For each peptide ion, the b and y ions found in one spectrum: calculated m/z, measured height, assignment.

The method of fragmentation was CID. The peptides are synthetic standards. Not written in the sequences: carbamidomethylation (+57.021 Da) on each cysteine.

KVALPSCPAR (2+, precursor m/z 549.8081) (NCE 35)
[175.119, 1] <y_1>
[228.171, 3] <b_2>
[246.156, 1] <y_2>
[255.176, 1] <b_5(2+)>
[295.639, 1] <y_5(2+)>
[299.208, 2] <b_3>
[343.209, 2] <y_3>
[344.166, 3] <y_6(2+)>
[400.708, 2] <y_7(2+)>
[412.292, 22] <b_4>
[427.234, 1] <b_8(2+)>
[436.226, 1] <y_8(2+)>
[462.752, 1] <b_9(2+)>
[485.761, 1] <y_9(2+)>
[503.239, 1] <y_4>
[509.345, 1] <b_5>
[590.271, 3] <y_5>
[596.377, 1] <b_6>
[687.324, 100] <y_6>
[756.407, 1] <b_7>
[800.408, 12] <y_7>
[853.460, 1] <b_8>
[871.445, 43] <y_8>
[924.497, 1] <b_9>
[970.514, 18] <y_9>

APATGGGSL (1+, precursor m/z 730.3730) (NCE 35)
[219.134, 1] <y_2>
[240.134, 5] <b_3>
[276.155, 4] <y_3>
[333.177, 4] <y_4>
[341.182, 23] <b_4>
[390.198, 10] <y_5>
[398.203, 22] <b_5>
[455.225, 29] <b_6>
[491.246, 100] <y_6>
[512.246, 40] <b_7>
[562.283, 29] <y_7>
[599.278, 53] <b_8>
[659.336, 53] <y_8>

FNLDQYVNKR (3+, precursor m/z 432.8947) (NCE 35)
[152.111, 1] <y_2(2+)>
[175.119, 1] <y_1>
[209.132, 1] <y_3(2+)>
[258.666, 2] <y_4(2+)>
[262.119, 36] <b_2>
[303.214, 1] <y_2>
[340.198, 2] <y_5(2+)>
[375.203, 5] <b_3>
[404.227, 26] <y_6(2+)>
[417.257, 2] <y_3>
[461.741, 36] <y_7(2+)>
[490.230, 3] <b_4>
[516.325, 1] <y_4>
[518.283, 100] <y_8(2+)>
[575.304, 47] <y_9(2+)>
[618.288, 1] <b_5>
[679.389, 1] <y_5>
[781.352, 1] <b_6>
[922.474, 1] <y_7>

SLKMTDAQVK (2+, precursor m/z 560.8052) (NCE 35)
[201.123, 2] <b_2>
[246.181, 5] <y_2>
[280.656, 1] <y_5(2+)>
[329.218, 6] <b_3>
[374.189, 3] <b_7(2+)>
[374.240, 3] <y_3>
[396.700, 1] <y_7(2+)>
[438.218, 1] <b_8(2+)>
[445.277, 49] <y_4>
[460.747, 100] <y_8(2+)>
[487.752, 1] <b_9(2+)>
[517.289, 6] <y_9(2+)>
[661.352, 56] <y_6>
[676.333, 35] <b_6>
[747.371, 2] <b_7>
[792.392, 100] <y_7>
[875.429, 7] <b_8>
[920.487, 19] <y_8>
[974.498, 11] <b_9>

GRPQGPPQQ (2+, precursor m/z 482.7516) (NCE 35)
[147.076, 16] <y_1>
[214.130, 53] <b_2>
[248.635, 1] <b_5(2+)>
[275.135, 1] <y_2>
[297.161, 1] <b_6(2+)>
[311.183, 2] <b_3>
[345.688, 6] <b_7(2+)>
[372.188, 14] <y_3>
[409.717, 52] <b_8(2+)>
[439.241, 55] <b_4>
[454.241, 1] <y_8(2+)>
[469.241, 37] <y_4>
[496.263, 37] <b_5>
[526.262, 42] <y_5>
[593.315, 18] <b_6>
[654.321, 1] <y_6>
[690.368, 6] <b_7>
[751.373, 100] <y_7>
[818.427, 87] <b_8>

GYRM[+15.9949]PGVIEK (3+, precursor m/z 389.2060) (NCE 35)
[147.113, 21] <y_1>
[189.100, 2] <b_3(2+)>
[195.123, 5] <y_3(2+)>
[221.092, 6] <b_2>
[262.618, 27] <b_4(2+)>
[273.168, 1] <y_5(2+)>
[276.155, 13] <y_2>
[311.144, 7] <b_5(2+)>
[321.695, 29] <y_6(2+)>
[339.655, 95] <b_6(2+)>
[377.193, 23] <b_3>
[395.212, 1] <y_7(2+)>
[445.731, 10] <b_8(2+)>
[473.263, 100] <y_8(2+)>
[488.308, 48] <y_4>
[510.253, 18] <b_9(2+)>
[524.229, 21] <b_4>
[545.329, 15] <y_5>
[554.795, 3] <y_9(2+)>
[621.281, 1] <b_5>
[642.382, 29] <y_6>
[678.303, 5] <b_6>
[777.371, 5] <b_7>
[789.417, 1] <y_7>
[890.455, 1] <b_8>

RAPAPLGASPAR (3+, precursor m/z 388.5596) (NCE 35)
[172.108, 3] <y_3(2+)>
[175.119, 3] <y_1>
[198.621, 1] <b_4(2+)>
[215.624, 8] <y_4(2+)>
[228.146, 1] <b_2>
[246.156, 9] <y_2>
[247.148, 100] <b_5(2+)>
[251.143, 4] <y_5(2+)>
[279.653, 10] <y_6(2+)>
[303.690, 59] <b_6(2+)>
[325.198, 1] <b_3>
[332.200, 42] <b_7(2+)>
[336.195, 3] <y_7(2+)>
[343.209, 28] <y_3>
[367.719, 58] <b_8(2+)>
[384.722, 1] <y_8(2+)>
[396.235, 29] <b_4>
[411.235, 50] <b_9(2+)>
[420.240, 1] <y_9(2+)>
[430.241, 39] <y_4>
[468.767, 1] <y_10(2+)>
[493.288, 12] <b_5>
[495.280, 2] <b_11(2+)>
[501.278, 18] <y_5>
[504.285, 1] <y_11(2+)>
[558.299, 65] <y_6>
[606.372, 22] <b_6>
[663.394, 6] <b_7>
[671.383, 8] <y_7>
[734.431, 2] <b_8>
[768.436, 1] <y_8>
[821.463, 1] <b_9>

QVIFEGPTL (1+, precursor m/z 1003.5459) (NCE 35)
[330.202, 13] <y_3>
[341.218, 8] <b_3>
[387.224, 26] <y_4>
[488.287, 9] <b_4>
[516.266, 38] <y_5>
[617.329, 58] <b_5>
[663.335, 100] <y_6>
[674.351, 45] <b_6>
[771.404, 4] <b_7>
[776.419, 45] <y_7>
[872.451, 35] <b_8>
[875.487, 1] <y_8>

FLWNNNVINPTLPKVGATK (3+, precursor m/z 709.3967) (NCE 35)
[238.147, 1] <y_5(2+)>
[248.160, 1] <y_2>
[261.160, 15] <b_2>
[302.195, 2] <y_6(2+)>
[319.198, 1] <y_3>
[350.721, 12] <y_7(2+)>
[376.219, 8] <y_4>
[407.263, 5] <y_8(2+)>
[447.239, 9] <b_3>
[475.287, 3] <y_5>
[506.314, 47] <y_10(2+)>
[561.282, 15] <b_4>
[563.335, 38] <y_11(2+)>
[603.382, 7] <y_6>
[619.877, 93] <y_12(2+)>
[669.411, 30] <y_13(2+)>
[675.325, 19] <b_5>
[700.435, 100] <y_7>
[726.433, 16] <y_14(2+)>
[783.454, 51] <y_15(2+)>
[789.368, 10] <b_6>
[813.519, 7] <y_8>
[826.451, 15] <b_14(2+)>
[840.476, 93] <y_16(2+)>
[875.986, 1] <b_15(2+)>
[888.436, 47] <b_7>
[904.496, 3] <b_16(2+)>
[914.567, 4] <y_9>
[940.015, 6] <b_17(2+)>
[990.057, 7] <y_18(2+)>
[990.539, 15] <b_18(2+)>
[1001.520, 6] <b_8>
[1011.620, 16] <y_10>
[1115.563, 6] <b_9>
[1125.663, 6] <y_11>
[1238.747, 3] <y_12>
[1313.664, 1] <b_11>
[1426.748, 1] <b_12>

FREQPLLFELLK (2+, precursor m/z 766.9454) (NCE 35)
[260.197, 12] <y_2>
[304.177, 7] <b_2>
[373.281, 19] <y_3>
[386.211, 2] <b_6(2+)>
[433.219, 8] <b_3>
[438.284, 1] <y_7(2+)>
[442.753, 7] <b_7(2+)>
[502.324, 17] <y_4>
[516.287, 22] <b_8(2+)>
[561.278, 24] <b_4>
[580.809, 61] <b_9(2+)>
[615.361, 1] <y_10(2+)>
[637.351, 36] <b_10(2+)>
[649.392, 22] <y_5>
[658.331, 5] <b_5>
[693.411, 4] <y_11(2+)>
[693.893, 11] <b_11(2+)>
[771.415, 5] <b_6>
[875.560, 3] <y_7>
[884.499, 61] <b_7>
[972.613, 28] <y_8>
[1031.567, 37] <b_8>
[1100.671, 8] <y_9>
[1160.610, 100] <b_9>
[1229.714, 14] <y_10>
[1273.694, 88] <b_10>
[1385.815, 1] <y_11>
[1386.778, 82] <b_11>